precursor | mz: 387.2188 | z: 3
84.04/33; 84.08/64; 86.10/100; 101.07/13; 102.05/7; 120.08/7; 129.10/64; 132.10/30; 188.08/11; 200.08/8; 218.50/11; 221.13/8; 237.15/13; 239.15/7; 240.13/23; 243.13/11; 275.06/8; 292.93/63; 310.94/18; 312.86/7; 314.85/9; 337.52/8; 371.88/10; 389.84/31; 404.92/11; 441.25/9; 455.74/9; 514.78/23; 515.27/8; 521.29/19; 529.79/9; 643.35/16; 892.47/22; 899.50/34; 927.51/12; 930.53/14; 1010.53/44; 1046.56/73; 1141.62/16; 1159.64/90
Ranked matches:
1. TQREKQKEL, 0.99
PTMs: none
Chemical formula: C48H86N16O17
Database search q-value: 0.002
Order taken from the database: R3-E4, Q6-K7
Peak identities: 132.10 (y1), 930.53 (y7), 529.79 (y8^2), 515.27 (b4), 643.35 (b5), 899.50 (b7), 514.78 (b8^2), 243.13 (y2-18), 521.29 (y8-17^2), 441.25 (b7-18^2), 1010.53 (b8-18), 1159.64 (parent), 84.04 (imm(E-18)), 84.08 (imm(K-17)), 86.10 (imm(L/I)), 101.07 (imm(Q)), 102.05 (imm(E))

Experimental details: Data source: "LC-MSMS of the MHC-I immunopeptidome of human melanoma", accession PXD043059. The origin of the sample is Homo sapiens. Sample conditions: extract: MHC class I immunoprecipitated peptides. The samples were not digested with a protease. The data come from orbitrap.